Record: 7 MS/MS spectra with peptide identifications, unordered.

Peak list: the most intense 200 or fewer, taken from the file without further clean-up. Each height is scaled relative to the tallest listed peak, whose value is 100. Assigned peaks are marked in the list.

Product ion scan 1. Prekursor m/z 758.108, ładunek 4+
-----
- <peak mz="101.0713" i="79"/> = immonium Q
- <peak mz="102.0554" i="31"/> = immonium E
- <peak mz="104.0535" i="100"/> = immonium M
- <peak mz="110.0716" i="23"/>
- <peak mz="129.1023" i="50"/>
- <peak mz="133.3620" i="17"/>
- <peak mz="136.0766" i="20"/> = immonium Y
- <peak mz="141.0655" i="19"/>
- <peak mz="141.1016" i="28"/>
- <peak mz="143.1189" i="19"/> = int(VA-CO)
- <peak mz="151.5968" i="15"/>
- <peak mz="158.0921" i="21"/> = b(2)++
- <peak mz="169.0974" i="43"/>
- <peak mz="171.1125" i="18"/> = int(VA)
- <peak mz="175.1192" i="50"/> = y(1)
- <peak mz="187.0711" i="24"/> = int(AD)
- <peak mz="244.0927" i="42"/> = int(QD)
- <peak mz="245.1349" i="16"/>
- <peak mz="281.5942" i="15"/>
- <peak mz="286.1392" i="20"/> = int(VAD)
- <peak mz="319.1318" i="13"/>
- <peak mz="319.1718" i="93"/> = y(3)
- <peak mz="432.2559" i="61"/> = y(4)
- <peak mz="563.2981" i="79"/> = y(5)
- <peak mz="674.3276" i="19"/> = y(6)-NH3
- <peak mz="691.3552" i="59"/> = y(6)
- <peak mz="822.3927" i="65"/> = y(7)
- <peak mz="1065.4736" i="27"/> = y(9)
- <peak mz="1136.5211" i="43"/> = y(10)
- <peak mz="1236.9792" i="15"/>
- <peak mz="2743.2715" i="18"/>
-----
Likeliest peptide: KWQDQSGQDKYSTEIVADQMQMLGSR
Certainty: 0.90
Close rivals: -
Bond coverage: 9 of 25
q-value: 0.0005
Order not shown by the fragments: K1-W2, Q3-V16, D18-Q19, G24-S25

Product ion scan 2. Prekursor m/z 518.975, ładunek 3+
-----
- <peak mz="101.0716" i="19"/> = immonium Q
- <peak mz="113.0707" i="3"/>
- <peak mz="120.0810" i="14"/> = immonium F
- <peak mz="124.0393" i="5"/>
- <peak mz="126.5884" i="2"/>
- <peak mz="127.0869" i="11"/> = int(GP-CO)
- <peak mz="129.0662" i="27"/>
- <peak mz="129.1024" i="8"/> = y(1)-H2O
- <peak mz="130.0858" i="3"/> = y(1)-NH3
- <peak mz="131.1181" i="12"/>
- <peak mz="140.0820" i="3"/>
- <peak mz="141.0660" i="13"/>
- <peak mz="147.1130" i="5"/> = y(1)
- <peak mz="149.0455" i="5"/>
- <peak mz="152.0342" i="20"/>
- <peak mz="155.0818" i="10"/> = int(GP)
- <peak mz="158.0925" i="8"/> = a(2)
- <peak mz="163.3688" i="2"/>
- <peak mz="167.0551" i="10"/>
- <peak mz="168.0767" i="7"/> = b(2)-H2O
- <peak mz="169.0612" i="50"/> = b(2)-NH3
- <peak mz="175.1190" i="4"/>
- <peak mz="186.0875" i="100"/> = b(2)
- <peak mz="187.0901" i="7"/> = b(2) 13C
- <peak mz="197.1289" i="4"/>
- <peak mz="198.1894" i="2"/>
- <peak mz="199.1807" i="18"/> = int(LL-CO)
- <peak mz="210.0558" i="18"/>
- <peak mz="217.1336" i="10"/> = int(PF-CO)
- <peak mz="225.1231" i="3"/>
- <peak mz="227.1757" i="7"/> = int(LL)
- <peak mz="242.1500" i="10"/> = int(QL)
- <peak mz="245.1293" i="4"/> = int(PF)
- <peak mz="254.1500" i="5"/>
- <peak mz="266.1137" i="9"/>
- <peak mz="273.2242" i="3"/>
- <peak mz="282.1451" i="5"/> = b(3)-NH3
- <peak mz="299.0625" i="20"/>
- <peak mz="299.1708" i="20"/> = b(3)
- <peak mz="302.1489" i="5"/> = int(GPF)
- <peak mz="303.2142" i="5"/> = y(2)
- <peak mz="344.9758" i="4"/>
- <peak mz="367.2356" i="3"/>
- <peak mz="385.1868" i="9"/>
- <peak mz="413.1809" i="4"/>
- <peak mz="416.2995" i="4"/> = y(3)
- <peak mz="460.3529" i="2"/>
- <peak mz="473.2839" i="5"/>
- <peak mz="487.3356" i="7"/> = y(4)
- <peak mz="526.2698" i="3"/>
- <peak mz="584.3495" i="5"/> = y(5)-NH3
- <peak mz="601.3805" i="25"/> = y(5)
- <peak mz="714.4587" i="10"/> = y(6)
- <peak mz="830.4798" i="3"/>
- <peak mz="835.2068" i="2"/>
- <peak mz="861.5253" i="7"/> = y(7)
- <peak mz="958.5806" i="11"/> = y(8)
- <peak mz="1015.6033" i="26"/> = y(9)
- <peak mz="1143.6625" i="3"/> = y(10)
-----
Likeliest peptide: GQLLQGPFLNALRK
Certainty: 0.99
Close rivals: -
Bond coverage: 12 of 13
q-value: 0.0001
Protein match: RNA-binding protein Hfq (hfq, Q0K967)
Order not shown by the fragments: G1-Q2

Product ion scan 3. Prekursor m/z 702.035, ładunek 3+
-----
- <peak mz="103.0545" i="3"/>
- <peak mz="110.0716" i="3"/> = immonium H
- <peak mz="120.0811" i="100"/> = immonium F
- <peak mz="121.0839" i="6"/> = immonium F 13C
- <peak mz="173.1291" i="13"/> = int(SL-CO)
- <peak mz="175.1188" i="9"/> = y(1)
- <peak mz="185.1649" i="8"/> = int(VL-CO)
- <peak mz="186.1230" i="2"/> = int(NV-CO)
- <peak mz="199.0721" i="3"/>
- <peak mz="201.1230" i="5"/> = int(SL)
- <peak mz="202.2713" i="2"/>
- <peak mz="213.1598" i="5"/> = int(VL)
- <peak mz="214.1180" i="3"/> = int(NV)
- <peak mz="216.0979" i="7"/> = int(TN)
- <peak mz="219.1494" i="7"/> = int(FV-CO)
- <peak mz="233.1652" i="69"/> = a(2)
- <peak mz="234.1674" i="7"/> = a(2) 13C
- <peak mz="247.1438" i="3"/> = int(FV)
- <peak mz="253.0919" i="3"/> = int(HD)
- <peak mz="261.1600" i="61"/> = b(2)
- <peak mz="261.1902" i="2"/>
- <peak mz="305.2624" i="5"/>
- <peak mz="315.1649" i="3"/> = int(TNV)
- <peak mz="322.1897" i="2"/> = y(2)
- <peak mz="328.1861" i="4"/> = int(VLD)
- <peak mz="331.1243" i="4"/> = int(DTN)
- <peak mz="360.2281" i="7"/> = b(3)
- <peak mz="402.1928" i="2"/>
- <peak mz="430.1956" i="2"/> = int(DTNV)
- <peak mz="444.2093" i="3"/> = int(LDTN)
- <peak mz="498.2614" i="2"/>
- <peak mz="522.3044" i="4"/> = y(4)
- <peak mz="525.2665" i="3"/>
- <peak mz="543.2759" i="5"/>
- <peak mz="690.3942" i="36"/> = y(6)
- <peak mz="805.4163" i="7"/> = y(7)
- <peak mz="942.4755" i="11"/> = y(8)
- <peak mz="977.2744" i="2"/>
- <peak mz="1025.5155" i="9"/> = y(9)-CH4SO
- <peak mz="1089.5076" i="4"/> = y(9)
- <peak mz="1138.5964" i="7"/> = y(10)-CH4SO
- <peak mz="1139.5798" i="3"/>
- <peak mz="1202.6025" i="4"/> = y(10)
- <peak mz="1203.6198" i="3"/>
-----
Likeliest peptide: LFVLDTNVLM[Oxidation]HDPASLFR
Certainty: 0.99
Close rivals: -
Bond coverage: 10 of 17
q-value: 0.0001
Protein match: PhoH family protein (H16_A2270, Q0K9F4)
Order not shown by the fragments: L1-F2, L4-V8, P13-A14, S15-L16

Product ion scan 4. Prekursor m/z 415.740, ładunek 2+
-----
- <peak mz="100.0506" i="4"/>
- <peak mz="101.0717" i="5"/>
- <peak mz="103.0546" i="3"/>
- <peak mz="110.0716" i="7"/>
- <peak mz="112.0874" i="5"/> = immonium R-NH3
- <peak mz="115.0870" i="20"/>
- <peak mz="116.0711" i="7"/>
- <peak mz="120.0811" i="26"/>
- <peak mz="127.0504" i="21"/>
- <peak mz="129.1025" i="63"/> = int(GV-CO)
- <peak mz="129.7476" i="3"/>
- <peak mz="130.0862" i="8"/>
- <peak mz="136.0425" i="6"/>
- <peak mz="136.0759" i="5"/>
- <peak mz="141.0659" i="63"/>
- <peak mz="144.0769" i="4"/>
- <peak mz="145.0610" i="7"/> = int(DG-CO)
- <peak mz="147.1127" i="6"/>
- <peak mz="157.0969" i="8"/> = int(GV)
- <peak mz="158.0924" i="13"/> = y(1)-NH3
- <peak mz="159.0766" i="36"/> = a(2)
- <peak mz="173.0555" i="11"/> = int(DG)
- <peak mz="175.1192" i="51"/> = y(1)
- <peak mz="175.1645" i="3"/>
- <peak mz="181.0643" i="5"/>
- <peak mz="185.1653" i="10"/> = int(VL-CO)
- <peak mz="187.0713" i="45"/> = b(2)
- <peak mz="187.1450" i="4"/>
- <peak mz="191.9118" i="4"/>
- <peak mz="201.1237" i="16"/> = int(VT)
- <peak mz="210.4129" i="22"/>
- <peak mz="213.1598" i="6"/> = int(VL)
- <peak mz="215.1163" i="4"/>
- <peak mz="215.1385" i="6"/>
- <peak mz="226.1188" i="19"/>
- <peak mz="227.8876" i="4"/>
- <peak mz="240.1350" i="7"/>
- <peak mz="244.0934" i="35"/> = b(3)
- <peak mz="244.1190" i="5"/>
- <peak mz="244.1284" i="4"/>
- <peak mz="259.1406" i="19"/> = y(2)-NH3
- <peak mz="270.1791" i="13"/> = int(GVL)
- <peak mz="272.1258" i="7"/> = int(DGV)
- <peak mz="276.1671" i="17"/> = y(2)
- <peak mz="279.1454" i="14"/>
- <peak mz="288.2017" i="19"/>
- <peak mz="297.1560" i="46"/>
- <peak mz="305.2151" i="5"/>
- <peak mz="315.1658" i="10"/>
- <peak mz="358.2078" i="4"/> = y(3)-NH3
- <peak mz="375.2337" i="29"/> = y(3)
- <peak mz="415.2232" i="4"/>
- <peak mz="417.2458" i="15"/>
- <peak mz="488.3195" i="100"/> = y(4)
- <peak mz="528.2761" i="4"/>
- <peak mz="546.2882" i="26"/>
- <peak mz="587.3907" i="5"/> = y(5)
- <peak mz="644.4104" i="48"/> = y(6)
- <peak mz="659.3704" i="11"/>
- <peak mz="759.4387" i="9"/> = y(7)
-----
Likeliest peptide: ADGVLVTR
Certainty: 0.99
Close rivals: -
Bond coverage: 7 of 7
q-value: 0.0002
Protein match: FadR family transcriptional regulator (H16_A1320, Q0KC11)
Order not shown by the fragments: none

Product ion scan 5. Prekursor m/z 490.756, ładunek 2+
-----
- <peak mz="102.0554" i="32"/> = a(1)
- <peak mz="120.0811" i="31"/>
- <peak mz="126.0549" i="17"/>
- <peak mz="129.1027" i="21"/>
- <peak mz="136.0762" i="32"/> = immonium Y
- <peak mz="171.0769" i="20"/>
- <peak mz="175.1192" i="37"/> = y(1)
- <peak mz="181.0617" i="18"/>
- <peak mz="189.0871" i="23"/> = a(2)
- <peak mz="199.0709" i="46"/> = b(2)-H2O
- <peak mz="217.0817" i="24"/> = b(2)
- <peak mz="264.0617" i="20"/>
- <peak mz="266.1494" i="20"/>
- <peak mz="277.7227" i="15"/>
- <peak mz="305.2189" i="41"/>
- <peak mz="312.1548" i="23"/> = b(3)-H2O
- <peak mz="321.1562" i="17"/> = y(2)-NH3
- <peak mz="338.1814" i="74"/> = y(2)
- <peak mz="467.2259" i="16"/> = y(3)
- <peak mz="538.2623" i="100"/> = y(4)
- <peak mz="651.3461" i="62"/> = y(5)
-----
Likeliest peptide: ESLLAEYR
Certainty: 0.99
Close rivals: -
Bond coverage: 6 of 7
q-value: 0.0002
Protein match: DNA-binding protein (H16_B1261, Q0K1S3)
Order not shown by the fragments: E1-S2

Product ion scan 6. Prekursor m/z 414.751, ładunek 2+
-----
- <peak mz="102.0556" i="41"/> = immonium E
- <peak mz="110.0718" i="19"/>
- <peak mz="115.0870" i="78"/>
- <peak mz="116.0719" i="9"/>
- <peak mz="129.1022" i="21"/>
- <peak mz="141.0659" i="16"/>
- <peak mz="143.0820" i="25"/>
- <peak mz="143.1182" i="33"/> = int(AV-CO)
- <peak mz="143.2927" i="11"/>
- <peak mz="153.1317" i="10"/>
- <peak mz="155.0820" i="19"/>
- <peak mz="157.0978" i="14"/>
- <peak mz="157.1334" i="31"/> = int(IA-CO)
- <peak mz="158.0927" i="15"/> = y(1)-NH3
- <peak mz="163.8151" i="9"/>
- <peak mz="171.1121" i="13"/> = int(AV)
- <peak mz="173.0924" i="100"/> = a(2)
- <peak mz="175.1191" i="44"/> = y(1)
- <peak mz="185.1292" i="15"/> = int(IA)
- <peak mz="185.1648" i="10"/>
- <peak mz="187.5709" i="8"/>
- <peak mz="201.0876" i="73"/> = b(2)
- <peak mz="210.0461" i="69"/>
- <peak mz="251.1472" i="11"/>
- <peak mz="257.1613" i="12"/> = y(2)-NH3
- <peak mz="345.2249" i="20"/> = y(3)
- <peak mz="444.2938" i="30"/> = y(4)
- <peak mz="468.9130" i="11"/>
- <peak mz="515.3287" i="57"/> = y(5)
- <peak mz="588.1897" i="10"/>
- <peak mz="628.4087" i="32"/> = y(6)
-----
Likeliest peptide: AEIAVAVR
Certainty: 0.98
Close rivals: -
Bond coverage: 5 of 7
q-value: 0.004
Protein match: 5-methyltetrahydropteroyltriglutamate--homocysteine methyltransferase (metE, Q0K0V6)
Order not shown by the fragments: A1-E2, A6-V7

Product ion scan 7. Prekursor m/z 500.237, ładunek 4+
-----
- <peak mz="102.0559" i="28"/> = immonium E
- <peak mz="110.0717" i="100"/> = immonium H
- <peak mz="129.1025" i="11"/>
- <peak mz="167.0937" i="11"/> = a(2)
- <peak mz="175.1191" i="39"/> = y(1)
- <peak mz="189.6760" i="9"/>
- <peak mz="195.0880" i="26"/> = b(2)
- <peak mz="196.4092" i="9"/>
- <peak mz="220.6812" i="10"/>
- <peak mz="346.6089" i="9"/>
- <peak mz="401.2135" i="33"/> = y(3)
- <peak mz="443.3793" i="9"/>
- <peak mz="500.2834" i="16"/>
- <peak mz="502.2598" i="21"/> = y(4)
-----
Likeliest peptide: GHNNHM[Oxidation]PAHEEILTPER
Certainty: 0.90
Close rivals: -
Bond coverage: 4 of 16
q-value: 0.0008
Protein match: Cbb3-type cytochrome c oxidase subunit (ccoP, Q0K9A9)
Order not shown by the fragments: G1-H2, N3-L13, P15-E16

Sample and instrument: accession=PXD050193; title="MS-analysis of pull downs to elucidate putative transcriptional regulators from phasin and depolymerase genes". The sample was taken from Cupriavidus necator H16. Digestion of the proteins employed trypsin. Analysis was carried out on Q Exactive HF. Processing: isotope clusters collapsed and converted to charge 1; other peaks left as measured.